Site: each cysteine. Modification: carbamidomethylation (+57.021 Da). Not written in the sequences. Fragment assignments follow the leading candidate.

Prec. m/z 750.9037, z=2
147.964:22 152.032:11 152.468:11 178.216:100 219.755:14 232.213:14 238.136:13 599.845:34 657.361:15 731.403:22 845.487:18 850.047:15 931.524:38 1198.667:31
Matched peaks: 731.40 (y(6)), 931.52 (y(8) +SI), 1198.67 (y(11) +PGI), 599.85 (y(11)²⁺), 657.36 (y(5)-NH3)
Hits:
1) STNPGISIGDVAK[+114.0429]K | 50%
2) STNPGISIGDVAKK[+114.0429] | 5%
Too few site-determining ions to place the modification firmly.

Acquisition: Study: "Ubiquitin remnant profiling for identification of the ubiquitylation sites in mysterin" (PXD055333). Organism of origin: Homo sapiens. The sample: strain: HEK293T; material: cells; genotype: mysterin wild type overexpression; extract: K-ε-GG ubiquitin remnant peptide enrichment. Enzyme used for proteolysis: trypsin. Run on Orbitrap Fusion Lumos, fragmented with HCD.